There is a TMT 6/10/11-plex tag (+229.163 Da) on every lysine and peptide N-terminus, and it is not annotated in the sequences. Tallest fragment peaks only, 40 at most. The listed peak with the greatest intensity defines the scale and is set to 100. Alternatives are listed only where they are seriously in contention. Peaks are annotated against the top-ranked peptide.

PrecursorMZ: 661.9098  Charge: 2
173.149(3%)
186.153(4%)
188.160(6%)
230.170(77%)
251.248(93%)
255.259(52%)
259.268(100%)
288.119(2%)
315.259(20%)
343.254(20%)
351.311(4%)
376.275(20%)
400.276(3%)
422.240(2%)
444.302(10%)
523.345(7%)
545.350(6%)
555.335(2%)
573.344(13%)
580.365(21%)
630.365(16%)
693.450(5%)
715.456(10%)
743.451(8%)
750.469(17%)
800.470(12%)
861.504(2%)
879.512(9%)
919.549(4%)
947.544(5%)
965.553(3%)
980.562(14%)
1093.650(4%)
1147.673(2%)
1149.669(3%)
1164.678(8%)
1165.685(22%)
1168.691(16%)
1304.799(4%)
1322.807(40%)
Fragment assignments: 376.275 (y1 +K), 523.345 (y2 +F), 580.365 (y3 +G), 693.450 (y4 +L), 750.469 (y5 +G), 879.512 (y6 +E), 980.562 (y7 +T), 343.254 (b1 +L), 444.302 (b2 +T), 573.344 (b3 +E), 630.365 (b4 +G), 743.451 (b5 +L), 800.470 (b6 +G), 947.544 (b7 +F), 861.504 (y6-H2O), 555.335 (b3-H2O), 315.259 (a1), 545.350 (a3), 715.456 (a5), 919.549 (a7), 1322.807 (prec), 288.119 (int. TEG), 230.170 (cleaved tag)
Top hit: LTEGLGFK, confident
Explained intensity: 51%
Bonds covered: 7 of 7
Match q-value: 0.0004
Observed mass: 1321.805 Da
Order not shown by the fragments: none

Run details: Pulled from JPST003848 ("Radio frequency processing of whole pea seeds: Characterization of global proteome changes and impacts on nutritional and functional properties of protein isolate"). The sample is from Lathyrus oleraceus subsp. oleraceus. The sample: material: seed protein isolate. Proteolytic enzyme: trypsin. The measurements were made on Q Exactive.